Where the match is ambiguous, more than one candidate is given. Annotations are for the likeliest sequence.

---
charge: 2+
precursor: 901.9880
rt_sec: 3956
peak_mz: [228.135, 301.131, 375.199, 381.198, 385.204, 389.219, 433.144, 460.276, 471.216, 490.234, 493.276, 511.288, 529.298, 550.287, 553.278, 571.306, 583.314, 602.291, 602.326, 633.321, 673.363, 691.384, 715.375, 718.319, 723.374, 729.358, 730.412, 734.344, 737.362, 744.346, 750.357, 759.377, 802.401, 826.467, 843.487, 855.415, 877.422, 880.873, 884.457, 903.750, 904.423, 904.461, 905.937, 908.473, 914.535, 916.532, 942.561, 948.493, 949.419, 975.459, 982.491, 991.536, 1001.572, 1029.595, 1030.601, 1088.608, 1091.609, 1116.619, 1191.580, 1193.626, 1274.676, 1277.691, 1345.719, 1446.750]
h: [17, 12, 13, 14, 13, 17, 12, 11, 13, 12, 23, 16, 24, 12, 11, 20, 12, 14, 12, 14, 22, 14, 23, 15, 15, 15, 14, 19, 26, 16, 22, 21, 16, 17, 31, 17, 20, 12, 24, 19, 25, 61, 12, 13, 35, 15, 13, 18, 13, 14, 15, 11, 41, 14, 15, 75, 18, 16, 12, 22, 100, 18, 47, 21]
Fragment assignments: y4 at 460.276 | y8 at 914.535 | y9 +S at 1001.572 | y10 +S at 1088.608 | y11 +W at 1274.676 | y12 +A at 1345.719 | y12²⁺ at 673.363 | y13 +T at 1446.750 | b6 at 529.298 | b7 +W at 715.375 | b8 +S at 802.401 | b6-H2O at 511.288 | internal-SSPL at 385.204
Ranked matches:
* AAITTAWSSPLMLALEK: 90%
Mods: none
Elemental formula: C82H135N19O24S
Monoisotopic mass: 1801.9648 Da
Error: -1.9 ppm
Neutral mass: 1801.961 Da

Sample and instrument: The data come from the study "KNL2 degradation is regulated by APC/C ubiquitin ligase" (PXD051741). The sample material stems from Arabidopsis thaliana. The sample: extract: IgG bead affinity purification, in-gel tryptic digest. The protease here was trypsin. MS instrument: maXis.